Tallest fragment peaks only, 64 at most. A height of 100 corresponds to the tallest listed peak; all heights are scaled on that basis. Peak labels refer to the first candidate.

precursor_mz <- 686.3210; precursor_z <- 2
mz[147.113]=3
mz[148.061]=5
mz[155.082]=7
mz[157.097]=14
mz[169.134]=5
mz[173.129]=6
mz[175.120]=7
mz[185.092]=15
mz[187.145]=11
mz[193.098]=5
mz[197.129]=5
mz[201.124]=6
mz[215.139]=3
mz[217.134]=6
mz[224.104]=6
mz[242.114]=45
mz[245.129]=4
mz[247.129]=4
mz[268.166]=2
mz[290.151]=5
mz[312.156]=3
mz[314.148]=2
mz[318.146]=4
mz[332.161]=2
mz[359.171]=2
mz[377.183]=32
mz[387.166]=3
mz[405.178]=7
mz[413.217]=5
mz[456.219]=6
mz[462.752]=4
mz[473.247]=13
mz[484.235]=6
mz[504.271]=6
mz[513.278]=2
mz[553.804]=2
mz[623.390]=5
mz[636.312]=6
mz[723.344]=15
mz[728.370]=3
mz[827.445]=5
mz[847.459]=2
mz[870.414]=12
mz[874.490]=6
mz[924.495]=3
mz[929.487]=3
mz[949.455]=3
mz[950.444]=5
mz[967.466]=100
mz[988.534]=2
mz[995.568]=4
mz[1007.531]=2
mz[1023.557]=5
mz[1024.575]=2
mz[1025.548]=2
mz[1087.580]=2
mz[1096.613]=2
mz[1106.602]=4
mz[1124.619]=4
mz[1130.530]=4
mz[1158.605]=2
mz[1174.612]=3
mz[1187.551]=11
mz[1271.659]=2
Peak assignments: 967.466 is y8, 242.114 is b3, 377.183 is a4, 185.092 is b2, 723.344 is y6, 157.097 is a2, 473.247 is y4, 870.414 is y7, 1187.551 is y10, 405.178 is b4, 155.082 is internal PG, 175.120 is y1, 217.134 is internal PF-28, 224.104 is b3-18, 456.219 is y4-17, 484.235 is y8^2, 636.312 is y5, 950.444 is y8-17, 318.146 is internal PGY, 245.129 is internal PF, 1130.530 is y9, 949.455 is y8-18, 387.166 is b4-18, 359.171 is y3-17, 332.161 is internal PFS, 314.148 is internal PFS-18
Assignment: SPGYPFSYPSNR
Est. probability: 99%
Formula: C63H86N16O19 | Calculated monoisotopic mass: 1370.6255 Da | Precursor error: +1.4 ppm | Backbone bonds with an ion: 8 of 11 | Stretches of unproven order: S1-P2, P9-N11

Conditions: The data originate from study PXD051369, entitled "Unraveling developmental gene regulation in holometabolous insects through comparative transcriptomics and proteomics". This one is from Bombyx mori. The sample: material: whole animal; time: pupa, day 3 post-pupation; stage: pupa. Protein cleavage by trypsin. Fragmentation by HCD; spectra measured on Orbitrap Exploris 480.